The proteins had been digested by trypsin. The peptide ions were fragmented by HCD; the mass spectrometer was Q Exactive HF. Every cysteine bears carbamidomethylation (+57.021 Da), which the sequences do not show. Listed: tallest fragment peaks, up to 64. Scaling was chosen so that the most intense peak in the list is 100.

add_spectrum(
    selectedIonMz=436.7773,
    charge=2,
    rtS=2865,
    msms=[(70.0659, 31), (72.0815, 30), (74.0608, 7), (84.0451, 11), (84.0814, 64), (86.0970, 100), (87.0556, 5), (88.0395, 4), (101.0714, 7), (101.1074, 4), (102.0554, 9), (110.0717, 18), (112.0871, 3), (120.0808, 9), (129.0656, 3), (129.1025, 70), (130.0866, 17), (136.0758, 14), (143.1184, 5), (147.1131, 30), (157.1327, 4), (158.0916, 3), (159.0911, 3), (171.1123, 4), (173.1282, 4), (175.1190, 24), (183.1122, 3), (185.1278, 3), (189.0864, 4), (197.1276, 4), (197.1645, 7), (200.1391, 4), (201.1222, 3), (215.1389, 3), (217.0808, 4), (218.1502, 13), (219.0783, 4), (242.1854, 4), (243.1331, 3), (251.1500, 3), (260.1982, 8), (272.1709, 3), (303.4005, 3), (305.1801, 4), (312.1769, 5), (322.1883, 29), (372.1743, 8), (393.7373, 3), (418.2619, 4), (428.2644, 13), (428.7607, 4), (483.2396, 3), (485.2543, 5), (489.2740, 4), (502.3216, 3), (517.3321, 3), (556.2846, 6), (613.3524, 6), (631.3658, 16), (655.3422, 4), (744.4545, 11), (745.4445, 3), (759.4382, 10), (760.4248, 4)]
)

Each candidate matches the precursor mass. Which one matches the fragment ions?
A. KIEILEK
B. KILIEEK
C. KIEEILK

(C)
How many b and y ions does each candidate match? 5 for A, 4 for B and 7 for C.

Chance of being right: 98%
Fragment ions:
y(1) 147.1131
y(2) 260.1982
y(4) 502.3216
y(5) 631.3658
y(6) 744.4545
b(2) 242.1854
b(5) 613.3524
y(1)-18 129.1025
y(1)-17 130.0866
b(4)-17 483.2396
a(1) 101.1074
precursor-17^2 428.2644
internal-IEE 372.1743
E-18 immonium 84.0451
K-17 immonium 84.0814
L/I immonium 86.0970
E immonium 102.0554